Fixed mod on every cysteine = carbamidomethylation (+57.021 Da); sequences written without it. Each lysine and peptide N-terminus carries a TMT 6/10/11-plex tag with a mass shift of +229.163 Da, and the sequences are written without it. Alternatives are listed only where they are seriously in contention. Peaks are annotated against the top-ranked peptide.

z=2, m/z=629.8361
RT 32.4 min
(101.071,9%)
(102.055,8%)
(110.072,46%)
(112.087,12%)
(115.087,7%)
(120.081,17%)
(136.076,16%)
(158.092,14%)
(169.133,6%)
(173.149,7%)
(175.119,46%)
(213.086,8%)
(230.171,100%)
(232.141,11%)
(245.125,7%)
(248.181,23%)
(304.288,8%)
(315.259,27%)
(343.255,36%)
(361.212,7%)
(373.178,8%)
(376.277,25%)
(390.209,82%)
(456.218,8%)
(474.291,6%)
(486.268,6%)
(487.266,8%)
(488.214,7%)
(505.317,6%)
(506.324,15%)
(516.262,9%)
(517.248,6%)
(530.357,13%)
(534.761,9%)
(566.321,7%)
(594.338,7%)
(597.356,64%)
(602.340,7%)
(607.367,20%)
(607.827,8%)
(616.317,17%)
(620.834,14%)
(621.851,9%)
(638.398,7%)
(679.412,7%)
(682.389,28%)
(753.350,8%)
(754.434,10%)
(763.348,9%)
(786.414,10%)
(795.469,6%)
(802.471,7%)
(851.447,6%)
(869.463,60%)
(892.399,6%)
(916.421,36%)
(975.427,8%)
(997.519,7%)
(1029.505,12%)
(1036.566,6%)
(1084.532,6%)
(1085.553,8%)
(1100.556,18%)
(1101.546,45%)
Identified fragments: 175.119 -> y1 +R; 390.209 -> y3 +QS; 753.350 -> y6 +TFN(deam); 916.421 -> y7 +Y; 343.255 -> b1 +I; 506.324 -> b2 +Y; 607.367 -> b3 +T; 754.434 -> b4 +F; 869.463 -> b5 +N(deam); 997.519 -> b6 +Q; 158.092 -> y1-NH3; 245.125 -> y2-NH3; 488.214 -> y4-NH3; 851.447 -> b5-H2O; 315.259 -> a1; 620.834 -> precursor-H2O²⁺; 101.071 -> immonium Q; 112.087 -> immonium R-NH3; 120.081 -> immonium F; 136.076 -> immonium Y; 230.171 -> cleaved tag
First choice: IYTFN(deam)QSR [99%]
Calculated mass: 1257.6556 Da
Precursor mass error: +1.6 ppm
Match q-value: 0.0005
From protein: UTP--glucose-1-phosphate uridylyltransferase (Ugp2, A0A9K3Y8H8)
Protein positions: 185-192
Protein's organism: Rattus norvegicus
Neutral mass: 1257.658 Da

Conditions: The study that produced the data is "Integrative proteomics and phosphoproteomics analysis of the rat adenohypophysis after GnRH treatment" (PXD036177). Origin (species): Rattus norvegicus. Digestion protease: trypsin. Fragmentation by HCD; spectra measured on Q Exactive HF.